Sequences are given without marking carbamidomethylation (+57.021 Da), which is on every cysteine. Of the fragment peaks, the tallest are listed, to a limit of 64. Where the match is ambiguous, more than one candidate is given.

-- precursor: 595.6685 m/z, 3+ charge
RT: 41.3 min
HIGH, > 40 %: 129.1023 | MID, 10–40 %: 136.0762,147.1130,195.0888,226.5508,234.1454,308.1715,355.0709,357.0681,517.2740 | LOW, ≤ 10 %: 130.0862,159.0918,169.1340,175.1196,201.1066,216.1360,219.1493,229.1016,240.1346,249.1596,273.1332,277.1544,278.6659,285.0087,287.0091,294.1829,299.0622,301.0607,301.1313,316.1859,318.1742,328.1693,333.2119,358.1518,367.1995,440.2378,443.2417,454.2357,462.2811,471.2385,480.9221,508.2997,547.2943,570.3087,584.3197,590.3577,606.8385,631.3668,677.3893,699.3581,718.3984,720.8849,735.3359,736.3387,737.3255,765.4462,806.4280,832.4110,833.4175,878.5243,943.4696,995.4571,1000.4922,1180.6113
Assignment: DDSKKPVHLTAILGYK
Estimated probability: 90%
Precursor mass error: +0.2 ppm
Share of listed intensity explained: 32%
Protein match: 60S ribosomal protein L3 (FOMPIDRAFT_1022664, S8FN91)
Protein positions: 35-50
Order not shown by the fragments: D1-V7, T10-L13, G14-Y15
Assignments: 147.11 y1+ | 367.20 y3+ | 765.45 y7+ | 878.52 y8+ | 508.30 y9++ | 454.24 b8++ | 129.10 y1-H2O+ | 130.09 y1-NH3+ | 136.08 imm. Y

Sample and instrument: The sample was sourced from Fomitopsis pinicola. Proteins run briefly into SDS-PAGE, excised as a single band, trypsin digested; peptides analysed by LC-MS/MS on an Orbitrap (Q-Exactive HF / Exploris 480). Digestion enzyme: trypsin. Data acquired on Orbitrap Exploris 480.